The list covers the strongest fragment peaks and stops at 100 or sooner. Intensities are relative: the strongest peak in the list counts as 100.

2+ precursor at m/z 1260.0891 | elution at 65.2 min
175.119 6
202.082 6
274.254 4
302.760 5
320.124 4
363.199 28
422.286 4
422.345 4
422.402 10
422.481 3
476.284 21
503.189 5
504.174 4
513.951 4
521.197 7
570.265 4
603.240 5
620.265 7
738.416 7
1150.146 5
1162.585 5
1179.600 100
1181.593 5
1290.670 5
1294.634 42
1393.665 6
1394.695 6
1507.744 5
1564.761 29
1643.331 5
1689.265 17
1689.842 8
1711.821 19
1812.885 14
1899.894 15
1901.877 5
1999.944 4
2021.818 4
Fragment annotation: 175.119 y(1) +R, 363.199 y(3) +ST, 476.284 y(4) +I, 738.416 y(6) +YV, 1179.600 y(10), 1294.634 y(11) +D, 1507.744 y(13) +NV, 1564.761 y(14) +G, 1711.821 y(15) +F, 1812.885 y(16) +T, 1899.894 y(17) +S, 202.082 b(2) +SN, 521.197 b(5) +FGD, 620.265 b(6) +V, 1162.585 y(10)-NH3, 503.189 b(5)-H2O, 504.174 b(5)-NH3, 603.240 b(6)-NH3, 320.124 int. FGD
Proposed sequence: SNFGDVSTFGNVDPTNEYVISTR
Posterior probability: 99%
Runners-up: -
Precursor mass error: +1.0 ppm; Share of listed intensity explained: 75%; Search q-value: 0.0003; Residues the ladder does not order: S1-N2, F3-D5, N11-V12, P14-E17, Y18-V19, S21-T22

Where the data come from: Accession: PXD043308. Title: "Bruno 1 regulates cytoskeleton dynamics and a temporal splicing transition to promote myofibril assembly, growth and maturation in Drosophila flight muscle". The sample under study is from Drosophila melanogaster. Recorded for this sample: material: flight muscle. Protein digestion was performed with trypsin. Spectra were acquired by HCD fragmentation; the instrument was Q Exactive HF.